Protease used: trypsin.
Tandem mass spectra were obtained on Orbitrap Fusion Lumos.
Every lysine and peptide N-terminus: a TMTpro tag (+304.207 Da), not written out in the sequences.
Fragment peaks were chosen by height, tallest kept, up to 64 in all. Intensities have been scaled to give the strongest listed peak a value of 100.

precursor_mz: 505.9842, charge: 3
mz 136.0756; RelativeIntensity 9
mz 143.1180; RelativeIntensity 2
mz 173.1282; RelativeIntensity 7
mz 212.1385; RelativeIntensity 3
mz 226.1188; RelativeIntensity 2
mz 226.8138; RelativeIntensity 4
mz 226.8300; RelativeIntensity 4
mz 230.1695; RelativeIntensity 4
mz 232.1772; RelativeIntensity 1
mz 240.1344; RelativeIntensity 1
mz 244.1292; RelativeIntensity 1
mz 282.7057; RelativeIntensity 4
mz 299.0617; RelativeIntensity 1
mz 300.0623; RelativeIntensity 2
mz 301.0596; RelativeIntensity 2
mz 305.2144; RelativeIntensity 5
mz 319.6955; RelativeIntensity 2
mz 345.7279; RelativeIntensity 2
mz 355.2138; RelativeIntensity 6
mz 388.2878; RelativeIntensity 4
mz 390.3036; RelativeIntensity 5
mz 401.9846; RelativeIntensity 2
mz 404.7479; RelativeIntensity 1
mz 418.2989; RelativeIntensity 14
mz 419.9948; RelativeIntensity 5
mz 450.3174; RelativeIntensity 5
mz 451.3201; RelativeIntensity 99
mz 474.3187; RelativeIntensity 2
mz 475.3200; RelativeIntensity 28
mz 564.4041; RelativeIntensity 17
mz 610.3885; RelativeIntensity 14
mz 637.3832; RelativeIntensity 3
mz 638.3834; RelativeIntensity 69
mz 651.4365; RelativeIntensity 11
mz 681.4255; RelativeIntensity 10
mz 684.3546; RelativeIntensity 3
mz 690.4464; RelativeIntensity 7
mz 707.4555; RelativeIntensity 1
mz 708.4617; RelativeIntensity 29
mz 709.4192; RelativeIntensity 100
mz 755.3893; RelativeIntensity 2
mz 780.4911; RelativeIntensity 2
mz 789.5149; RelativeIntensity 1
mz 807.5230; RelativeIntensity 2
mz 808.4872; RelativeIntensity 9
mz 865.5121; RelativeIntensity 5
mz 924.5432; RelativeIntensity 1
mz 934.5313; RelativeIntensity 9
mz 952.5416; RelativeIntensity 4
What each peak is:
imm. Y	136.0756
int(VGS-H2O)	226.1188
int(VGS)	244.1292
y2²⁺	282.7057
cleaved tag	305.2144
y4-H2O²⁺	345.7279
a1	390.3036
b1	418.2989
y1	451.3201
b2	475.3200
y2	564.4041
a3	610.3885
b3	638.3834
y3	651.4365
a4	681.4255
y4-H2O	690.4464
y4	708.4617
b4	709.4192
a5	780.4911
y5-H2O	789.5149
y5	807.5230
b5	808.4872
b6	865.5121
a7	924.5432
b7-H2O	934.5313
b7	952.5416
Ranked matches:
#1 IGYAVGSIK, 99%
Modifications: only the fixed ones | Calculated mass: 1514.9318 Da | Share of listed intensity explained: 87% | Backbone bonds with an ion: 8 of 8